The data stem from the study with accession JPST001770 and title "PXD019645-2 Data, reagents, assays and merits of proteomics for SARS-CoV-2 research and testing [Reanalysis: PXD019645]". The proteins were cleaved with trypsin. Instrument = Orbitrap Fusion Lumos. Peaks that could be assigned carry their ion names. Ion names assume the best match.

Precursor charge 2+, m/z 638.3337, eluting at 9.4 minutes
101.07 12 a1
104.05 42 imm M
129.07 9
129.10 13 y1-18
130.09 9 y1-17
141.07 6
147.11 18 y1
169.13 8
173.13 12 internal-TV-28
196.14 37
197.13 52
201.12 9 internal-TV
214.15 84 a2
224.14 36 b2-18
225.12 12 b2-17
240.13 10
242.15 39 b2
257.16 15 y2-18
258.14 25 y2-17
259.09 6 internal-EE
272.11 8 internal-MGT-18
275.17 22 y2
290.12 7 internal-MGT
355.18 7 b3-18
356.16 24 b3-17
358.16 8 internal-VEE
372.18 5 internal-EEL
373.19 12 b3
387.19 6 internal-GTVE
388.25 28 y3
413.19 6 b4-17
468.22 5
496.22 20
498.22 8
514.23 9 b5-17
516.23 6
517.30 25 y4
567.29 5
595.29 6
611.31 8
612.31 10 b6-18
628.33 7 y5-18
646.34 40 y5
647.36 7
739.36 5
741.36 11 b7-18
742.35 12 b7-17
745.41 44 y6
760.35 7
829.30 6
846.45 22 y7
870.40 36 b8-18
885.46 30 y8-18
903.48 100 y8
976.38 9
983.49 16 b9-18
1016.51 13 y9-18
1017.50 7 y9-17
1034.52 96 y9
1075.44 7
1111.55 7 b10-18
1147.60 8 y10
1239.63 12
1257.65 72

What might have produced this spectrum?
QLMGTVEELQK
P(correct): 0.99
Next best: -

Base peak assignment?
m/z 903.48 = y8; the last 8 residues (GTVEELQK), charge 1+.

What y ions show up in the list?
y1, y2, y3, y4, y5, y6, y7, y8, y9 and y10.

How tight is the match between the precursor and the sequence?
That is an error of -0.9 ppm, since the calculated m/z is 638.3343.

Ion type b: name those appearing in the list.
b2 and b3.